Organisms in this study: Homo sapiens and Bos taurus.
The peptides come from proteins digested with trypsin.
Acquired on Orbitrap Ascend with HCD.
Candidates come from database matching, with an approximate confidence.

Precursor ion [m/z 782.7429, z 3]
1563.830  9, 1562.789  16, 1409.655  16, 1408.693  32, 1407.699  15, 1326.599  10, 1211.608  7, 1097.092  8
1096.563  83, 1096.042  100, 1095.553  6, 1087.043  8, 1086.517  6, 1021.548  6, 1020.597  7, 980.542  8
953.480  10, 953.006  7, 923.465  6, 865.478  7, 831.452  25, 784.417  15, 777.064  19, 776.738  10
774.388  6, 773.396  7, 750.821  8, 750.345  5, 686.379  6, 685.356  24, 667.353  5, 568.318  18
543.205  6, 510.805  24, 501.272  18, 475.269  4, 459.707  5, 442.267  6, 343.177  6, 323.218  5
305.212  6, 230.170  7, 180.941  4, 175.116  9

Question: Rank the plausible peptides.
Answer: (tmtpro)-HQDVPSQDDSK(tmtpro)PTQR (confidence 0.99)

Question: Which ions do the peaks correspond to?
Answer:
| m/z | ion |
|---|---|
| 175.116 | y1 |
| 501.272 | y4 |
| 1020.597 | y6 |
| 510.805 | y6++ |
| 568.318 | y7++ |
| 1562.789 | y11 |
| 831.452 | y12++ |
| 442.267 | b1 |
| 685.356 | b3 |
| 343.177 | b3++ |
| 784.417 | b4 |
| 1096.563 | b7 |
| 1211.608 | b8 |
| 1326.599 | b9 |
| 923.465 | b11++ |
| 773.396 | y11-NH3++ |
| 667.353 | b3-H2O |
| 776.738 | parent-H2O+++ |
| 777.064 | parent-NH3+++ |
| 305.212 | whole tag |

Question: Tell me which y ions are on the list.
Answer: y1, y4, y6, y7, y11 and y12.

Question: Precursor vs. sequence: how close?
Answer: Taking 782.7480 as the calculated m/z, the error equals -6.5 ppm.